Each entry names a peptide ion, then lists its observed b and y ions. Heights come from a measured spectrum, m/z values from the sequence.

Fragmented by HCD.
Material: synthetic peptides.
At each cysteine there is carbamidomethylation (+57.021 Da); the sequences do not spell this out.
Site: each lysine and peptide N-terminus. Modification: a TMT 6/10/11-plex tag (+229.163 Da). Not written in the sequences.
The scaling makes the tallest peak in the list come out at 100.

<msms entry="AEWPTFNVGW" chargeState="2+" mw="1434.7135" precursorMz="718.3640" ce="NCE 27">
<mzs>1231.631 1174.609 1075.541 961.498 820.399 814.430 616.329 430.250 361.187 301.207 262.119 205.097</mzs>
<intensities>29 43 100 41 6 52 59 17 11 3 55 25</intensities>
<assignment>"b9" "b8" "b7" "b6" "y7" "b5" "b3" "b2" "y3" "b1" "y2" "y1"</assignment>
</msms>

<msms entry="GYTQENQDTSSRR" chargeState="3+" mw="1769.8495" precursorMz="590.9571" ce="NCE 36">
<mzs>1165.532 922.447 808.404 798.876 679.361 661.308 606.332 551.303 482.234 450.255 425.212 361.183 303.670 175.119</mzs>
<intensities>29 14 67 21 31 6 15 24 27 28 5 4 100 45</intensities>
<assignment>"b8" "b6" "b5" "b12++" "b4" "y11++" "y5" "b3" "y8++" "b2" "y7++" "y6++" "y5++" "y1"</assignment>
</msms>

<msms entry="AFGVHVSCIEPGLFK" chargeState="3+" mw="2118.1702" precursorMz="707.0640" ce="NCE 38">
<mzs>1279.692 1192.660 1087.556 1032.629 927.525 919.545 840.493 790.502 741.424 693.450 665.345 636.428 604.366 600.823 544.281 523.344 505.297 464.266 448.276 420.750 395.755 376.276 371.216 301.207</mzs>
<intensities>3 1 2 2 3 9 6 77 26 19 6 9 89 4 21 37 22 30 3 27 6 35 100 5</intensities>
<assignment>"y9" "y8" "b8" "y7" "b7" "y6" "b6" "y5" "b5" "y4" "b10++" "y3" "b4" "b9++" "b8++" "y2" "b3" "b7++" "b2" "b6++" "y5++" "y1" "b5++" "b1"</assignment>
</msms>